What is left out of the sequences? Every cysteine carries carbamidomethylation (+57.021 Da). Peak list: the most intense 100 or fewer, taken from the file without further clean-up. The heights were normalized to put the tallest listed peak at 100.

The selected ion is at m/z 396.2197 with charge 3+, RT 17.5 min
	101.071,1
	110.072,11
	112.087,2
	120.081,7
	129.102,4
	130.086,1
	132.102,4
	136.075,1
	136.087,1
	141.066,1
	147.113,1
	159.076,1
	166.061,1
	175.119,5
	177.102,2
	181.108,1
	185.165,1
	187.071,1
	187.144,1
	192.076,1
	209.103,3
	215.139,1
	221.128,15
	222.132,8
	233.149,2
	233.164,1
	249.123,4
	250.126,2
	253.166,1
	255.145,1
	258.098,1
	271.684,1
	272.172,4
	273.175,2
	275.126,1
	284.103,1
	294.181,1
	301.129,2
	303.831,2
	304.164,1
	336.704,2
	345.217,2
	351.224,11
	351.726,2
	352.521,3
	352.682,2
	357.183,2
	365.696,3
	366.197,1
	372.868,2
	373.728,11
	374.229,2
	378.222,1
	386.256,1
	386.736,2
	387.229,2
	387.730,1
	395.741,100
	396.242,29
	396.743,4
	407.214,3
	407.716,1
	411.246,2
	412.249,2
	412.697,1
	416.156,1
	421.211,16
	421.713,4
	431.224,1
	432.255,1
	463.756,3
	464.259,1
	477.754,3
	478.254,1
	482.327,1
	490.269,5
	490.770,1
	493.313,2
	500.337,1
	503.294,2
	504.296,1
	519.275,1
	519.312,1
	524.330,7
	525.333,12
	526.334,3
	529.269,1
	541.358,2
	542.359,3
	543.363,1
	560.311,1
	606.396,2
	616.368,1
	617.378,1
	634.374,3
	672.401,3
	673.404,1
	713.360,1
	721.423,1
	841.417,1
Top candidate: HHRPGQQITL (99%)
Mass error: +0.5 ppm | Share of listed intensity explained: 14% | Bond coverage: 6 of 9 | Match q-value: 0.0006 | From protein: Complement C3 (C3, Q2UVX4) | Position in protein: 572-581 | Species: Bos taurus | Observed mass: 1185.637 Da | Termini: one end was not made by the enzyme
Annotation:
ion	m/z
b7++	421.211
immonium H	110.072
b7++ M+1	421.713
y1+	132.102
b8++	477.754
immonium R-NH3	112.087
y2+	233.149
b6++	357.183
immonium Q	101.071
b7-NH3++	412.697
b7+	841.417
b9-H2O++	519.275
b2+	275.126
y2-H2O+	215.139
b6+	713.360
b8++ M+1	478.254
b3+	431.224

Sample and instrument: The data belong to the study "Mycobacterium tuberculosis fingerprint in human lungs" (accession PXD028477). Species in the dataset: Homo sapiens and Mycobacterium tuberculosis H37Rv. Proteolysis: trypsin. Acquisition instrument: Q Exactive HF-X.